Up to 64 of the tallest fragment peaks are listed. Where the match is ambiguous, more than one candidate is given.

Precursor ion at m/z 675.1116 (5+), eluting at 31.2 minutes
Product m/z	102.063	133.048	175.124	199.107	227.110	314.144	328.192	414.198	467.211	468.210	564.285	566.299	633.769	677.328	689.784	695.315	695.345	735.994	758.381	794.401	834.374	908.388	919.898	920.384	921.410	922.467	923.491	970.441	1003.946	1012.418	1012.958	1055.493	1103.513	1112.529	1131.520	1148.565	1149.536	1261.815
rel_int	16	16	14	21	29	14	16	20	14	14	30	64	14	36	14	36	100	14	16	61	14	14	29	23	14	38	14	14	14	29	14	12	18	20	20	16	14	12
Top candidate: GQQLHGQEQGHHDQEEQGLSPEQVEVYER
P(correct): 0.90
Modified residues: none; Molecular formula: C140H211N45O53; Theoretical neutral mass: 3370.5199 Da; Error: +0.5 ppm; Matched intensity: 51%; Bond coverage: 9 of 28; Protein match: Protamine-2 (PRM2, P35301); Position in protein: 18-46; Order not shown by the fragments: G1-Q3, L4-H5, G6-E16, Q17-G18, L19-S20, P21-E22, V26-R29
Interpreted peaks:
314.144 b3
564.285 b5
566.299 y4
677.328 y5-H2O
695.345 y5
758.381 y13-H2O++
794.401 y6
919.898 b16++
922.467 y7
1012.418 b18++
1131.520 y9-NH3
1148.565 y9

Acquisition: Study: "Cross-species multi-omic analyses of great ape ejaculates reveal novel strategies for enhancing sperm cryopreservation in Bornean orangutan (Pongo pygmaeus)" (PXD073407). Species in the dataset: Pan troglodytes and Pongo pygmaeus. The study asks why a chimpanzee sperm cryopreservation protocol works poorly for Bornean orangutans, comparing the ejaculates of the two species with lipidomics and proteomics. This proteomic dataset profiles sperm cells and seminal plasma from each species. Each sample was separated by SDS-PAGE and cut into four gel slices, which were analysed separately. Digestion: trypsin. MS/MS acquired on Orbitrap Fusion.